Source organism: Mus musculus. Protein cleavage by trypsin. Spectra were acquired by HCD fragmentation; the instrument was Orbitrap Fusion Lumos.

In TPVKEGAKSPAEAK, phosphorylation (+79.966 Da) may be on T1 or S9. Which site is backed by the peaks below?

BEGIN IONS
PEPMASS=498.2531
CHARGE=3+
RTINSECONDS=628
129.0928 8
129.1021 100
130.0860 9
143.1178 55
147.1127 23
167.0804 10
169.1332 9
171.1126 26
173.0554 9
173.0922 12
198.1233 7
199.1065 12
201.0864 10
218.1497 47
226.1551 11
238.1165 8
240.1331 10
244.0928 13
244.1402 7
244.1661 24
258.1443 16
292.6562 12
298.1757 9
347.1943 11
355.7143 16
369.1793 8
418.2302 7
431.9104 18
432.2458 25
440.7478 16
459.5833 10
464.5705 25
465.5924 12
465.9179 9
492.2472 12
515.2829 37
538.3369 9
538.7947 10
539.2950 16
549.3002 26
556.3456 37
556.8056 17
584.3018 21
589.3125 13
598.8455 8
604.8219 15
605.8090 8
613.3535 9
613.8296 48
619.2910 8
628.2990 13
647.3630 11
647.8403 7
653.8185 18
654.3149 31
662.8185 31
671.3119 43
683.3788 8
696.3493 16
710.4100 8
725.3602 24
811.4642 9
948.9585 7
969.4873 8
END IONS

The site turns out to be S9: TPVKEGAKS[Phospho]PAEAK. b_2 at 199.1065, b_3 at 298.1757 and y_13(2+) at 696.3493: consistent with S9, not with T1.

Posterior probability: 0.99
Fragment assignments:
- y_1, 147.1127
- y_2, 218.1497
- y_3, 347.1943
- y_4, 418.2302
- y_5, 515.2829
- y_5(2+), 258.1443
- y_13(2+), 696.3493
- y_13(3+), 464.5705
- b_2, 199.1065
- b_3, 298.1757
- b_7, 683.3788
- b_8, 811.4642
- y_1-18, 129.1021
- y_1-17, 130.0860
- y_6-98, 584.3018
- y_6-98(2+), 292.6562
- y_10-98, 969.4873
- y_11-98(2+), 549.3002
- y_13-98(2+), 647.3630
- b_9-98(2+), 440.7478
- b_12-98(2+), 589.3125
- a_2, 171.1126
- parent-98(3+), 465.5924
- parent-18(3+), 492.2472
- internal PAEA, 369.1793